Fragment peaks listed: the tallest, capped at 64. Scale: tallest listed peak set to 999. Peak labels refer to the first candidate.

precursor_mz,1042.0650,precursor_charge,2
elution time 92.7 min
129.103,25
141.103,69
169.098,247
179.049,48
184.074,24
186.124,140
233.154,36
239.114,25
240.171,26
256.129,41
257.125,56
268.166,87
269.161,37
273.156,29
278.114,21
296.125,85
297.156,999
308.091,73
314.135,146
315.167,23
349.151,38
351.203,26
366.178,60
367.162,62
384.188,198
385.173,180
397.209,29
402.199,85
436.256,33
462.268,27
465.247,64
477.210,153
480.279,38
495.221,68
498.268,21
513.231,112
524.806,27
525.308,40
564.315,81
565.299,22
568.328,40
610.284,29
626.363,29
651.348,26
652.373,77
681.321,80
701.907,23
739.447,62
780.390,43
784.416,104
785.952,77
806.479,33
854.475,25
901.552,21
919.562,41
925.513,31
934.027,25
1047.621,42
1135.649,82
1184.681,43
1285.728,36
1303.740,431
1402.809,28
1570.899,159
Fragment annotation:
141.103: int. PA-CO
169.098: int. PA
239.114: y2-H2O
256.129: int. SPA
257.125: y2
268.166: int. PAV
296.125: b3-H2O
297.156: int. PAQ
314.135: b3
367.162: b4-H2O
384.188: int. SPAQ
385.173: b4
397.209: int. PLAD
436.256: int. PAVPA
465.247: int. PAQPA
495.221: b5-H2O
498.268: y4
513.231: b5
564.315: int. PAQPAV
565.299: int. PAPLAD
568.328: y10(2+)
610.284: b6
626.363: y5
652.373: y12(2+)
681.321: b7
701.907: y13(2+)
739.447: y6
780.390: b8
785.952: y15(2+)
854.475: y7
925.513: y8
934.027: y18(2+)
1135.649: y10
1285.728: y12-H2O
1303.740: y12
1402.809: y13
1570.899: y15
Shortlist: {"[Acetyl]-SSPAQPAVPAPLADLKIQHT": 0.99}
Calculated mass: 2082.1110 Da | Precursor mass error: +2.2 ppm | Organism: Mus musculus | Observed mass: 2082.115 Da | Order not fixed by the main ion series: S1-S2, P9-A10, P11-L12, I17-Q18, H19-T20

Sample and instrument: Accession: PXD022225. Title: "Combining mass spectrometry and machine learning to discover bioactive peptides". Biological source: Mus musculus. Recorded for this sample: material: liver; strain: C57BL/KS; genotype: Lepr db/+; health: lean control; time: age 15 weeks. The samples were not digested with a protease. Fragmentation type: HCD.